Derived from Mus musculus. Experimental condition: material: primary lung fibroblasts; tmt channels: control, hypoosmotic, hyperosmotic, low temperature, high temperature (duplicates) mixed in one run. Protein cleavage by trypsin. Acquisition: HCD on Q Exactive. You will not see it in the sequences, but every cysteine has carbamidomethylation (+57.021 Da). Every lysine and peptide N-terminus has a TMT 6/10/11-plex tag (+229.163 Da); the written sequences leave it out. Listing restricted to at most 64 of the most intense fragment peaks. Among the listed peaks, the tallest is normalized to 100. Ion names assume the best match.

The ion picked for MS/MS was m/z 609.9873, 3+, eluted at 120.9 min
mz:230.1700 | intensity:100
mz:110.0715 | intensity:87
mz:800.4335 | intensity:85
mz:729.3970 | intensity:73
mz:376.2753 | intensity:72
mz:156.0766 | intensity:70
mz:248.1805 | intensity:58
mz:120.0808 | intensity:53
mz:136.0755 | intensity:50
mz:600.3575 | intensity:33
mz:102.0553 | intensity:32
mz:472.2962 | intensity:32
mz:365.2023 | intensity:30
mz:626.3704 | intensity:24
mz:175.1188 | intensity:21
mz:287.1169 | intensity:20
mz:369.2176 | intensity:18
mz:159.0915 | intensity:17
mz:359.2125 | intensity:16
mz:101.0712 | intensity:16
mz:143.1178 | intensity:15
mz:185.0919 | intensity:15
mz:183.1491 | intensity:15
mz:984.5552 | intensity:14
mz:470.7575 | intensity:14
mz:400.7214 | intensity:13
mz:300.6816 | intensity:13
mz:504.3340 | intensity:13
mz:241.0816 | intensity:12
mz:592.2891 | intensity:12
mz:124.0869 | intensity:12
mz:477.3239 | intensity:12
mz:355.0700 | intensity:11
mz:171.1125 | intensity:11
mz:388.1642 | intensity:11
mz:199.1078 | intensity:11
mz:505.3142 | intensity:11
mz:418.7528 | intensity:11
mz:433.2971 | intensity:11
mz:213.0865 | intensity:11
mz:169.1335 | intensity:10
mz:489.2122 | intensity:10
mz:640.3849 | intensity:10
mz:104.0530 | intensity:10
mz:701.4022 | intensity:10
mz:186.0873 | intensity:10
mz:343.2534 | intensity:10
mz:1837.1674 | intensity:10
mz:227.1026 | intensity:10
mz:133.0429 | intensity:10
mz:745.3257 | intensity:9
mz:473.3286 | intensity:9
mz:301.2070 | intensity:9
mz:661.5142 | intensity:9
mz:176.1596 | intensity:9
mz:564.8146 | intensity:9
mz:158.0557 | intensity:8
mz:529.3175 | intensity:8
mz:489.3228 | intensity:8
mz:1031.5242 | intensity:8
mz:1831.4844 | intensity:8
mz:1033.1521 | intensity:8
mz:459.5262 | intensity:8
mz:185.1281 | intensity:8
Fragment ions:
m/z 156.0766: y1
m/z 287.1169: y2
m/z 388.1642: y3
m/z 489.2122: y4
m/z 745.3257: y7
m/z 359.2125: b1
m/z 472.2962: b2
m/z 600.3575: b3
m/z 729.3970: b4
m/z 800.4335: b5
m/z 984.5552: b7
m/z 701.4022: a4
m/z 101.0712: Q immonium
m/z 102.0553: E immonium
m/z 104.0530: M immonium
m/z 110.0715: H immonium
m/z 230.1700: cleaved tag
Possible sequences:
1. EIQEAIAVANATTMH - 0.99
Modified residues: only the fixed ones
Calculated mass: 1826.9399 Da
Cleavages seen: 11 of 14
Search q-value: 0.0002
Protein match: Transcriptional regulator QRICH1 (Qrich1, Q3UA37)
Position in protein: 763-777
Order taken from the database: I6-A7, A9-A11